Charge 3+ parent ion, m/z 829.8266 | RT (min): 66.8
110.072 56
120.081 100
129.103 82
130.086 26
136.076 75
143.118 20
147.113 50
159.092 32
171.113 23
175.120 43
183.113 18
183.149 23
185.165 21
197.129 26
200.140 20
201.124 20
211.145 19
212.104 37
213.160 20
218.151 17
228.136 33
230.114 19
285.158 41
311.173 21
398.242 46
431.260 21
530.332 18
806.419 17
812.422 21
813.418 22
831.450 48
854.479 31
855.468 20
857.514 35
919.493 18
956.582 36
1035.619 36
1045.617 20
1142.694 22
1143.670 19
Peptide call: LNGIALRVPTPNVSVVDLVVNVAK (very likely)
Mods: none; Monoisotopic mass: 2486.4584 Da; Mass error: -0.2 ppm; Explained intensity: 40%; Backbone bonds with an ion: 10 of 23; Measured neutral mass: 2486.458 Da; Residues the ladder does not order: L1-N2, A5-V13, S14-V15, D17-V19, N21-V22
Annotated peaks:
* 129.103 = y1-H2O
* 130.086 = y1-NH3
* 147.113 = y1
* 200.140 = a2
* 201.124 = y2-NH3
* 218.151 = y2
* 228.136 = b2
* 285.158 = b3
* 311.173 = internal PNV
* 398.242 = b4
* 431.260 = y4
* 530.332 = y5
* 857.514 = y8
* 956.582 = y9
* 1045.617 = y20^2
* 1142.694 = y11

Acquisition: Digested with trypsin. Fragmentation used: HCD.